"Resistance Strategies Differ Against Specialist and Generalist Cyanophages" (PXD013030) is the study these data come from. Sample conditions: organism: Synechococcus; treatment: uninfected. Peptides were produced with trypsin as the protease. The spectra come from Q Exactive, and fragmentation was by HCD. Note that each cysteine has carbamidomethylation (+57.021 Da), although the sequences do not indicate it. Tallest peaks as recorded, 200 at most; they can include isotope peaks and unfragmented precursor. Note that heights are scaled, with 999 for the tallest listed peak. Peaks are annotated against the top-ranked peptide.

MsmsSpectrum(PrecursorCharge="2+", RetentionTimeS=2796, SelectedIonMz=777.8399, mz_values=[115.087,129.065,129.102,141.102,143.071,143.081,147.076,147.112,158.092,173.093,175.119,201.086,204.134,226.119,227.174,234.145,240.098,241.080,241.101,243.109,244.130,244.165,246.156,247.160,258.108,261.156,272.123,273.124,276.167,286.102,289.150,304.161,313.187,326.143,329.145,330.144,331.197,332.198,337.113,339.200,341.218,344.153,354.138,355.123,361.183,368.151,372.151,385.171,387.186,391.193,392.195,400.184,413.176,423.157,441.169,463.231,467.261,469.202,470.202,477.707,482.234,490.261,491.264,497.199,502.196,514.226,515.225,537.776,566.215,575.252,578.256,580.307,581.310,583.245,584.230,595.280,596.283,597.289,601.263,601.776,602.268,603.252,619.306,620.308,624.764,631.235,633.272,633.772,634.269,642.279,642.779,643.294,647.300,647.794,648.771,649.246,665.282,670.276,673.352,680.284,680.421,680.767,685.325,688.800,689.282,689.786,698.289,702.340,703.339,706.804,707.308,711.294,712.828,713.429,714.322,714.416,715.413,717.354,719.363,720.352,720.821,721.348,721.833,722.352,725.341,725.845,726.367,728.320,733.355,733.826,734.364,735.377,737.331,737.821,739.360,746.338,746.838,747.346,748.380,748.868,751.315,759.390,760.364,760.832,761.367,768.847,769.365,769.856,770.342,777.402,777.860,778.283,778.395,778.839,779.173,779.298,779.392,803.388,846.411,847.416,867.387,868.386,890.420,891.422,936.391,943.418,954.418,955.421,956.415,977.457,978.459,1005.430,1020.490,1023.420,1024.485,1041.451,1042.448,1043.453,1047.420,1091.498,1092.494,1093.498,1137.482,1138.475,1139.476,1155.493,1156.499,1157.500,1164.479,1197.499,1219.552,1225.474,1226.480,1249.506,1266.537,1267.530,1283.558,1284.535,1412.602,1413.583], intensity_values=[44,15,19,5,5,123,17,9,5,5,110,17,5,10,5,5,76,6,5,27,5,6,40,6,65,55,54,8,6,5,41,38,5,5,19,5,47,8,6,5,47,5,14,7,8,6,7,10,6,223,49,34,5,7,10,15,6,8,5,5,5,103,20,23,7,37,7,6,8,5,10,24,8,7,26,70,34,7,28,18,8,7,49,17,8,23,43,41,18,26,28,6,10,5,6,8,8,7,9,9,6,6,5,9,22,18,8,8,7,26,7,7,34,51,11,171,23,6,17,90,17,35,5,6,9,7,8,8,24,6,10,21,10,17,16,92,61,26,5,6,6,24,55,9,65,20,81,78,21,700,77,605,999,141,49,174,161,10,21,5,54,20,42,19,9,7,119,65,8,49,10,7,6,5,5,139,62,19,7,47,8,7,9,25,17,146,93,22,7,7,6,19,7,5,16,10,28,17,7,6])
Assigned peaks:
115.087  a2+
143.081  b2+
158.092  y1-NH3+
173.093  int(AE-CO)
175.119  y1+
201.086  int(AE)
240.098  int(EQ-H2O)
241.101  int(EQ-H2O) isotope
243.109  int(QN)
244.130  a3+
258.108  int(EQ)
272.123  b3+
273.124  b3+ isotope
304.161  y2+
329.145  int(AEQ)
354.138  int(EQN-H2O)
372.151  int(EQN)
391.193  y3+
392.195  y3+ isotope
400.184  b4+
423.157  int(SSM(+15.99)T)
469.202  y8-NH3++
490.261  y4+
491.264  y4+ isotope
497.199  b5-NH3+
514.226  b5+
515.225  b5+ isotope
578.256  y10++
583.245  b6-H2O+
584.230  b6-NH3+
601.263  b6+
602.268  b6+ isotope
619.306  y5+
620.308  y5+ isotope
633.272  y11-H2O++
633.772  y11-H2O++ isotope
634.269  y11-H2O++ 2nd isotope
642.279  y11++
642.779  y11++ isotope
670.276  b7-H2O+
698.289  y12-NH3++
702.340  y6-H2O+
703.339  y6-H2O+ isotope
706.804  y12++
707.308  y12++ isotope
720.352  y6+
803.388  y7-CH4SO+
867.387  y7+
868.386  y7+ isotope
890.420  y8-CH4SO+
891.422  y8-CH4SO+ isotope
954.418  y8+
955.421  y8+ isotope
977.457  y9-CH4SO+
978.459  y9-CH4SO+ isotope
1041.451  y9+
1042.448  y9+ isotope
1043.453  y9+ 2nd isotope
1091.498  y10-CH4SO+
1092.494  y10-CH4SO+ isotope
1093.498  y10-CH4SO+ 2nd isotope
1137.482  y10-H2O+
1138.475  y10-NH3+
1139.476  y10-NH3+ isotope
1155.493  y10+
1156.499  y10+ isotope
1157.500  y10+ 2nd isotope
1164.479  b11+
1219.552  y11-CH4SO+
1266.537  y11-NH3+
1267.530  y11-NH3+ isotope
1283.558  y11+
1412.602  y12+
Shortlist: {"AAEQNSSM(+15.99)TEVSER": "99%"}
Mods: oxidation on M8 | Error: +1.6 ppm | Bonds covered: 12 of 13 | Residues the ladder does not order: none